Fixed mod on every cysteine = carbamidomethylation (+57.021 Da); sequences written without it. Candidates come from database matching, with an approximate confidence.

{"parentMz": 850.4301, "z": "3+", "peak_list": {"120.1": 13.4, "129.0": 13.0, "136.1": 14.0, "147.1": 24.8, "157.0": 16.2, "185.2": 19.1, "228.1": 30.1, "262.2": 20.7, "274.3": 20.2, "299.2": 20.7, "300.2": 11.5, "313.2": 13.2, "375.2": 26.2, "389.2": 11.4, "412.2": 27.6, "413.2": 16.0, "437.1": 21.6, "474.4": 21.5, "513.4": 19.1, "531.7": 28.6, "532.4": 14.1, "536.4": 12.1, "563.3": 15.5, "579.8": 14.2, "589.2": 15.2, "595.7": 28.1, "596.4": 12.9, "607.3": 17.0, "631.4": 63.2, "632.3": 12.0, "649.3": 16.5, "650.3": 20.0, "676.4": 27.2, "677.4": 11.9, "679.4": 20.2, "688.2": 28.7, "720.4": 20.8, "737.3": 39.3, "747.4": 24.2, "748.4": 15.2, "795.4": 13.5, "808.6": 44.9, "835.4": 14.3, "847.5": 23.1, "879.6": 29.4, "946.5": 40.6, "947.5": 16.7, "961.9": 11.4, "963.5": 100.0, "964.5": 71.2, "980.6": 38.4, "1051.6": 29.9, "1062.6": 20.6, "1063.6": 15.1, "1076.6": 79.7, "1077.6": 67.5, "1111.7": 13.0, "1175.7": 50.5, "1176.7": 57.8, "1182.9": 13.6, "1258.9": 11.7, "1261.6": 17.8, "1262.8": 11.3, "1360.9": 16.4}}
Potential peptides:
- GVAALTS[Phospho]DPAVQAIVLDTASDVLDK	favoured
- GVAALT[Phospho]SDPAVQAIVLDTASDVLDK	outside chance
Protein match: Talin-1 (TLN1, Q9Y490); Taxon: Homo sapiens; Precursor neutral mass: 2548.268 Da
Peaks accounted for for the leading candidate: y9 or b10 (963.5); y10 (1076.6); y10 M+1 (1077.6); b13^2 (631.4); y11 (1175.7); y9-NH3 or b10-NH3 (946.5); b15^2 (737.3); b3 (228.1); b14^2 (688.2); b12^2 (595.7); b5 (412.2); y6 (676.4); y3 (375.2); y1 (147.1); y7 (747.4); y4 (474.4); b4 (299.2); y2 (262.2); b11 (1062.6); b6 (513.4); b13 (1261.6); b2 (157.0); y5 (589.2); y7 M+1 (748.4); b11 M+1 (1063.6); b8 (795.4); y6 M+1 (677.4); b13 M+1 (1262.8)

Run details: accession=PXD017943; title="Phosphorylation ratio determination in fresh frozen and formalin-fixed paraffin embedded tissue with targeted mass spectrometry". Sampled organism(s): Homo sapiens. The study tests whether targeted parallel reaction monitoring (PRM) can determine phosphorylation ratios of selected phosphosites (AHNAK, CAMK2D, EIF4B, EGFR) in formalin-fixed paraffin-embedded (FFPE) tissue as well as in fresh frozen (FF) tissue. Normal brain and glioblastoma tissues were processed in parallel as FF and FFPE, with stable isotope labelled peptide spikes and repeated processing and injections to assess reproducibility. Experimental condition: material: formalin-fixed paraffin-embedded brain tissue; clinical group: glioblastoma multiforme. Spectra from Orbitrap Fusion Lumos. Low-resolution MS/MS; allow 0.5 m/z on fragment masses.